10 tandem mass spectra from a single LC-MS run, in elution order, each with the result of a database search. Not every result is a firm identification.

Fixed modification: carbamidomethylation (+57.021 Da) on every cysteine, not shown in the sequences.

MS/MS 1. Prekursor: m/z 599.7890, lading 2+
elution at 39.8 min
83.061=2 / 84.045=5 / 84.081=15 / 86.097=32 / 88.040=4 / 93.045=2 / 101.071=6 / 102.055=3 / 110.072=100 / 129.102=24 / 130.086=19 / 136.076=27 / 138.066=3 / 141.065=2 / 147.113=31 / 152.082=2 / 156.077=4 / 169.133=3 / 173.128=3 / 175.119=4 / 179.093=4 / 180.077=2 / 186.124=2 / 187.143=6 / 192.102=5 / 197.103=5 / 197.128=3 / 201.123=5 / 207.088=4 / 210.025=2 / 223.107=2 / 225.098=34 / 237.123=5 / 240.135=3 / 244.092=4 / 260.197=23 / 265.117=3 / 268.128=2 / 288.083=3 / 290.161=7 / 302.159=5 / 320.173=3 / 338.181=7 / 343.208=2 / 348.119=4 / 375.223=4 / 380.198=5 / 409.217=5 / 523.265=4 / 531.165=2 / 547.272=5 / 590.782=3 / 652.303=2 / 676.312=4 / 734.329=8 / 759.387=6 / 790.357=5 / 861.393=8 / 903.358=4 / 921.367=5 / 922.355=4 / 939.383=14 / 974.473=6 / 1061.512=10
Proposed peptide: HSIANEGDDIK (0.99)
Formula: C49H79N15O20
Matched intensity: 75%
Source protein: Titin isoform X1 (ttn.1, A0AC58GHJ4)
Order taken from the database: G7-D8
Peak labels:
- y1, 147.113
- y2, 260.197
- y3, 375.223
- y5, 547.272
- y6, 676.312
- y7, 790.357
- y8, 861.393
- y9, 974.473
- y10, 1061.512
- b2, 225.098
- b3, 338.181
- b4, 409.217
- b5, 523.265
- b6, 652.303
- b9, 939.383
- y1-H2O, 129.102
- y1-NH3, 130.086
- b2-H2O, 207.088
- b3-H2O, 320.173
- b9-H2O, 921.367
- b9-NH3, 922.355
- a2, 197.103
- precursor-H2O++, 590.782
- internal-SI-CO, 173.128
- internal-SI, 201.123
- internal-NE, 244.092
- internal-GDD, 288.083
- imm. E-H2O, 84.045
- imm. K-NH3, 84.081
- imm. L/I, 86.097
- imm. D, 88.040
- imm. E, 102.055
- imm. H, 110.072

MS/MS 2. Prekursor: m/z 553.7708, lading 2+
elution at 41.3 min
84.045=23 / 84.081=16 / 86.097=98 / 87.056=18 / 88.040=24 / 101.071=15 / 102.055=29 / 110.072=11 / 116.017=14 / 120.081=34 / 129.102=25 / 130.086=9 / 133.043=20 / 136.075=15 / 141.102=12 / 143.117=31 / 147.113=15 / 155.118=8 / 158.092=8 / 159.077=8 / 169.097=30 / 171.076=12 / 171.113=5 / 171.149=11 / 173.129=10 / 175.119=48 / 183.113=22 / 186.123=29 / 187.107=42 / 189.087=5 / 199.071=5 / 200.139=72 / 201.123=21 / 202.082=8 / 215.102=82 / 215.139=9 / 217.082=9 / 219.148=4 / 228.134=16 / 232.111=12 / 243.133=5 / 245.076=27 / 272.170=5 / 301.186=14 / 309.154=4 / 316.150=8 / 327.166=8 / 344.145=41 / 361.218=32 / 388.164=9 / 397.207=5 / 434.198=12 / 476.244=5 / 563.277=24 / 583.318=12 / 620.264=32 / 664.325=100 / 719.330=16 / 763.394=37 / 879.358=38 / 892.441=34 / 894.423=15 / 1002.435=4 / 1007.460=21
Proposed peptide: VDEVTSDSVR (0.99)
Formula: C44H75N13O20
Matched intensity: 40%
Source protein: Contactin-1a (cntn1a, Q8AXZ4)
Order taken from the database: S8-V9
Peak labels:
- y1, 175.119
- y3, 361.218
- y4, 476.244
- y5, 563.277
- y6, 664.325
- y7, 763.394
- y8, 892.441
- y9, 1007.460
- b2, 215.102
- b3, 344.145
- y1-NH3, 158.092
- a2, 187.107
- a3, 316.150
- imm. E-H2O, 84.045
- imm. D, 88.040
- imm. E, 102.055

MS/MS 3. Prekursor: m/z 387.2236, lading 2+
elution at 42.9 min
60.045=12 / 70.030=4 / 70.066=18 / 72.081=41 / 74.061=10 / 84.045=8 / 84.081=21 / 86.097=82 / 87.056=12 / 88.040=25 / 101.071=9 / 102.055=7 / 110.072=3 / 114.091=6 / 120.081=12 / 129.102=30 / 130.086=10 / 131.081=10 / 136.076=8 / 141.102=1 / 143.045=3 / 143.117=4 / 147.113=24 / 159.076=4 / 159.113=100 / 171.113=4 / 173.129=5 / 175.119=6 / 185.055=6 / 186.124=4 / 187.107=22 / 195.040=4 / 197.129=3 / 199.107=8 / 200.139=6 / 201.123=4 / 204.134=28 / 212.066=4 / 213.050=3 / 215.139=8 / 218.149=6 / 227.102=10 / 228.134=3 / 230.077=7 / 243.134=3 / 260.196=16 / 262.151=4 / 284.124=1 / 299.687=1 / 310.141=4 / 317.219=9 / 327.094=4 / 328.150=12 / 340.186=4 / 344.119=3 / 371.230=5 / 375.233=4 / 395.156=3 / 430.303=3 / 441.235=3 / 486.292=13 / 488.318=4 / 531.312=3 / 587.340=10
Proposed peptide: SVTPEIK (0.85)
Formula: C34H60N8O12
Matched intensity: 69%
Source protein: Apolipoprotein Bb, tandem duplicate 1 isoform X1 (apobb.1, A0A8M2B7H0)
Order taken from the database: S1-V2, P4-E5
Peak labels:
- y1, 147.113
- y2, 260.196
- y4, 486.292
- y5, 587.340
- b2, 187.107
- y1-H2O, 129.102
- y1-NH3, 130.086
- y3-H2O, 371.230
- a1, 60.045
- a2, 159.113
- internal-TP-CO, 171.113
- internal-VT-CO, 173.129
- internal-TP, 199.107
- internal-VT, 201.123
- internal-EI-CO, 215.139
- internal-PE, 227.102
- internal-EI, 243.134
- internal-TPE-H2O, 310.141
- internal-TPE, 328.150
- internal-PEI, 340.186
- internal-TPEI, 441.235
- imm. P, 70.066
- imm. V, 72.081
- imm. T, 74.061
- imm. E-H2O, 84.045
- imm. K-NH3, 84.081
- imm. L/I, 86.097
- imm. E, 102.055

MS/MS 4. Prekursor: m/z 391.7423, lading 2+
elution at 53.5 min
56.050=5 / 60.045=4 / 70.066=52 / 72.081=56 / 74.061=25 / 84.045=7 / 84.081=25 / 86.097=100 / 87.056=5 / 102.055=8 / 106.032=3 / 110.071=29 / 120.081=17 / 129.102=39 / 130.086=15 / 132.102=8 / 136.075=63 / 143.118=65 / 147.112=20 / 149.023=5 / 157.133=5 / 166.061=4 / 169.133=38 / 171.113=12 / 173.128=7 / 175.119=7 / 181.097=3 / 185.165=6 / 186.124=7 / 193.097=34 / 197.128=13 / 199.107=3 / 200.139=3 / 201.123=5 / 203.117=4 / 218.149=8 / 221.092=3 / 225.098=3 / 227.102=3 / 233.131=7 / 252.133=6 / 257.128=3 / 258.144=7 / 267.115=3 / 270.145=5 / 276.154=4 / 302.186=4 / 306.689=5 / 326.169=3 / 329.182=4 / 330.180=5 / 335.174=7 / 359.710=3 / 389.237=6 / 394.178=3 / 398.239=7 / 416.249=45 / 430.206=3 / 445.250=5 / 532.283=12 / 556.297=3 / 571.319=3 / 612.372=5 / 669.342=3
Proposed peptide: GLPVPTAK (0.95)
Formula: C36H63N9O10
Matched intensity: 63%
Source protein: Titin isoform X1 (ttn.2, A0AC58GHF7)
Order taken from the database: G1-L2, P3-V4, P5-T6
Peak labels:
- y1, 147.112
- y2, 218.149
- y4, 416.249
- y6, 612.372
- y6++, 306.689
- b2, 171.113
- y1-H2O, 129.102
- y1-NH3, 130.086
- y2-H2O, 200.139
- y2-NH3, 201.123
- y4-H2O, 398.239
- a2, 143.118
- internal-PV-CO, 169.133
- internal-PT-H2O, 181.097
- internal-PV, 197.128
- internal-PT, 199.107
- internal-PTA-H2O, 252.133
- internal-PTA, 270.145
- imm. P, 70.066
- imm. V, 72.081
- imm. T, 74.061
- imm. K-NH3, 84.081
- imm. L/I, 86.097

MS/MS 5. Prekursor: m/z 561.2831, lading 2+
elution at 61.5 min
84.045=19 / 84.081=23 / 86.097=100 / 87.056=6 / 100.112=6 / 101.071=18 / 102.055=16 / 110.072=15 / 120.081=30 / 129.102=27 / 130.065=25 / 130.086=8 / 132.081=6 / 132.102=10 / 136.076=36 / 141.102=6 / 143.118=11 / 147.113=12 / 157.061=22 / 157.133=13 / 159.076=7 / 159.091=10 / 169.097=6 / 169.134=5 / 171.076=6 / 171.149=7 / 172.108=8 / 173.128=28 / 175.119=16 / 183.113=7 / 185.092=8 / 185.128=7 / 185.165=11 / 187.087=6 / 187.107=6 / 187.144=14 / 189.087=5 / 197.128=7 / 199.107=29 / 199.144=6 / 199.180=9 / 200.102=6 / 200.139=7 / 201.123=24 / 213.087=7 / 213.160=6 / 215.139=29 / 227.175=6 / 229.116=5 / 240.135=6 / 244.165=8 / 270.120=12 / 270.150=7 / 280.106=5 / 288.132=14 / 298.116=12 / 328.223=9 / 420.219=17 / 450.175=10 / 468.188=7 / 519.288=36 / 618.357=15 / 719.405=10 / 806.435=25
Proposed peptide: EWSTVVSSAR (0.99)
Formula: C48H76N14O17
Matched intensity: 21%
Source protein: Titin isoform X1 (ttn.2, A0AC58GHF7)
Order taken from the database: E1-W2, S7-A9
Peak labels:
- y1, 175.119
- y4, 420.219
- y5, 519.288
- y6, 618.357
- y7, 719.405
- y8, 806.435
- b2-H2O, 298.116
- a1, 102.055
- a2, 288.132
- imm. E-H2O, 84.045
- imm. W, 159.091

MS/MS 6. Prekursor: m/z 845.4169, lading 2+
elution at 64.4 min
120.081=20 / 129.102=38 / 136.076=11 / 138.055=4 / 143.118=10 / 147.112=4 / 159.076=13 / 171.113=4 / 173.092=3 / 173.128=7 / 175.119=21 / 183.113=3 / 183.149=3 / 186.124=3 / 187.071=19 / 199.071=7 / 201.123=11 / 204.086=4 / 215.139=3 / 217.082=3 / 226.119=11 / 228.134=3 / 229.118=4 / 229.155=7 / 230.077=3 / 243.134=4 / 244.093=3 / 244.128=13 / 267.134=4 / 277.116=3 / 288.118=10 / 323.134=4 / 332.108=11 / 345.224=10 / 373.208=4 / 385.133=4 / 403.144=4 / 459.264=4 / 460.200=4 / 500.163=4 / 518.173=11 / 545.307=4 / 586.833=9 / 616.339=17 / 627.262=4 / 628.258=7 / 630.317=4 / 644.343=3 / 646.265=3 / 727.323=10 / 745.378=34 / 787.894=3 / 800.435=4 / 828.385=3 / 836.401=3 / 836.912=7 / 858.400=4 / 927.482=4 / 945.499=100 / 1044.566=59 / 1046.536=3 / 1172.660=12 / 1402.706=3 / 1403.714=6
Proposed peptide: DATDDKVTVEAAEAVR (0.99)
Formula: C69H116N20O29
Matched intensity: 73%
Source protein: Isocitrate dehydrogenase [NADP] (idh1, Q802Y2)
Order taken from the database: T8-V9, A12-E13, A14-V15
Peak labels:
- y1, 175.119
- y3, 345.224
- y5, 545.307
- y6, 616.339
- y7, 745.378
- y9, 945.499
- y10, 1044.566
- y11, 1172.660
- y11++, 586.833
- y12++, 644.343
- y13, 1402.706
- y15++, 787.894
- b2, 187.071
- b3, 288.118
- b4, 403.144
- b5, 518.173
- b6, 646.265
- y9-H2O, 927.482
- b4-H2O, 385.133
- b5-H2O, 500.163
- b6-H2O, 628.258
- b7-H2O, 727.323
- a2, 159.076
- precursor-H2O++, 836.401
- precursor-NH3++, 836.912
- internal-AV-CO, 143.118
- internal-AV, 171.113
- internal-AT, 173.092
- internal-VT-CO, 173.128
- internal-VT-H2O, 183.113
- internal-TD-H2O, 199.071
- internal-VT, 201.123
- internal-TD, 217.082
- internal-VE, 229.118
- internal-DK, 244.128
- internal-TDD, 332.108
- internal-TDDK, 460.200

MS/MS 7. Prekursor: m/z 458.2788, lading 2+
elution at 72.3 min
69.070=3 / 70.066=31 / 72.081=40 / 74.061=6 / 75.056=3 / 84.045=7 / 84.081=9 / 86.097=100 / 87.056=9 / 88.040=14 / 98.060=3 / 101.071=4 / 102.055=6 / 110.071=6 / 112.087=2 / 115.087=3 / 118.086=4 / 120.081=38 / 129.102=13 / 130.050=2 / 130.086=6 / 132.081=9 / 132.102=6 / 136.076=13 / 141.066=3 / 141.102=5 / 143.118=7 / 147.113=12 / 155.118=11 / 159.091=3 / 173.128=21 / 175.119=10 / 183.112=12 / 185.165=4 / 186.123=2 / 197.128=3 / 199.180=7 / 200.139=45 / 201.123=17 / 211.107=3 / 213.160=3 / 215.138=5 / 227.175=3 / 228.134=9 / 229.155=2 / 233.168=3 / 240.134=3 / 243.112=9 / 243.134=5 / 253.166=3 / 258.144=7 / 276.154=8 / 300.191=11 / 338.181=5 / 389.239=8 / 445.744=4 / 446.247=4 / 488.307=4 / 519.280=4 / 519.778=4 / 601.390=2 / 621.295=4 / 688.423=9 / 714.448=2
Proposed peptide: NLSLVIEK (0.99)
Formula: C41H74N10O13
Matched intensity: 60%
Source protein: Titin isoform X1 (ttn.1, A0AC58GHJ4)
Order taken from the database: N1-L2
Peak labels:
- y1, 147.113
- y2, 276.154
- y3, 389.239
- y4, 488.307
- y5, 601.390
- y6, 688.423
- b2, 228.134
- y1-H2O, 129.102
- y1-NH3, 130.086
- y2-H2O, 258.144
- b2-NH3, 211.107
- a1, 87.056
- a2, 200.139
- internal-LS-CO, 173.128
- internal-LS-H2O, 183.112
- internal-LV-CO, 185.165
- internal-LS, 201.123
- internal-LV, 213.160
- internal-IE-CO, 215.138
- internal-IE, 243.134
- internal-SLV, 300.191
- imm. V, 72.081
- imm. E-H2O, 84.045
- imm. K-NH3, 84.081
- imm. L/I, 86.097
- imm. E, 102.055

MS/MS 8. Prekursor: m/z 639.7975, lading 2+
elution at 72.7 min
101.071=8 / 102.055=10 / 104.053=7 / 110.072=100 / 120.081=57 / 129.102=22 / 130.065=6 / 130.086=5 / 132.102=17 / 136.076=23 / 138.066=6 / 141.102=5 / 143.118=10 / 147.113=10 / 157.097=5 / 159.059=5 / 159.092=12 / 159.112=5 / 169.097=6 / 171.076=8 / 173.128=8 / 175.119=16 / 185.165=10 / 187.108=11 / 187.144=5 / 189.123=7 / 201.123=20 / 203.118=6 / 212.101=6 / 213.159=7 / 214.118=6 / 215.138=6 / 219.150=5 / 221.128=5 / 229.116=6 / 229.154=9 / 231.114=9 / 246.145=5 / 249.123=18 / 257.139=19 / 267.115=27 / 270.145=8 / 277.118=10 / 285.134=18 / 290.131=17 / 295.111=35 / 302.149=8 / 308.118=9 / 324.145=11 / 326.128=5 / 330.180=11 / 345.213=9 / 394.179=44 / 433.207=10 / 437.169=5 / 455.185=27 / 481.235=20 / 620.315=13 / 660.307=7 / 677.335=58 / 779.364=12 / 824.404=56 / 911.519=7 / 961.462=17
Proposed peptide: MWHFGPGQYR (0.99)
Formula: C60H79N17O13S
Matched intensity: 52%
Order taken from the database: M1-W2, P6-Y9
Peak labels:
- y1, 175.119
- y5, 620.315
- y6, 677.335
- y7, 824.404
- y8, 961.462
- y8++, 481.235
- b3, 455.185
- y5-NH3++, 302.149
- y6-NH3, 660.307
- a2, 290.131
- internal-GPG, 212.101
- internal-HF-CO, 257.139
- internal-HF, 285.134
- internal-WH, 324.145
- imm. Q, 101.071
- imm. M, 104.053
- imm. H, 110.072
- imm. F, 120.081
- imm. Y, 136.076
- imm. W, 159.092

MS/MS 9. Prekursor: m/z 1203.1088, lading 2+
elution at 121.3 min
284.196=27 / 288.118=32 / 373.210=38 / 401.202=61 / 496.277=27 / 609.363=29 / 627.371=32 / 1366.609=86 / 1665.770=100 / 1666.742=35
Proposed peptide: TEGIILIGEIGGDAEENAAEYLK (0.60)
Peak labels:
- y13, 1366.609
- y16, 1665.770
- b3, 288.118
- b4, 401.202
- b6, 627.371
- b5-H2O, 496.277
- b6-H2O, 609.363
- a4, 373.210
- internal-GII, 284.196

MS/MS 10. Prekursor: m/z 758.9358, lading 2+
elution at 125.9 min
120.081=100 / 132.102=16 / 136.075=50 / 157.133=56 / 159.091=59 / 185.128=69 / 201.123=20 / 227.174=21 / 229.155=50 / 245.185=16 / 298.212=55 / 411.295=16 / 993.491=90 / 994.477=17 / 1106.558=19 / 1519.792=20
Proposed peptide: LALLLETWISETK (0.90)
Formula: C71H117N15O21
Matched intensity: 57%
Source protein: Beta-1,3-N-acetylglucosaminyltransferase manic fringe (mfng, Q5YB40)
Order taken from the database: L1-A2, E6-K13
Peak labels:
- y8, 993.491
- b2, 185.128
- b3, 298.212
- b4, 411.295
- a2, 157.133
- internal-IS, 201.123
- internal-LL, 227.174
- imm. W, 159.091

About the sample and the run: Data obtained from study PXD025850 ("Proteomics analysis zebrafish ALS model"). Species: Danio rerio. Proteomics of 6 day old zebrafish larvae comparing a stable C9orf72 knockdown line (C9-miR, synthetic miRNA) with wild-type siblings. The study asks how reduced C9orf72 function alters the larval proteome in an ALS/FTD model. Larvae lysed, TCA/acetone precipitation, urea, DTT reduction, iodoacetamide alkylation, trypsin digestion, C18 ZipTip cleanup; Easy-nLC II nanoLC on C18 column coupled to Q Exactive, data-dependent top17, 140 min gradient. Recorded for this sample: material: whole larvae; time: 6 days post fertilization. Enzyme: trypsin. The instrument in this experiment was Q Exactive.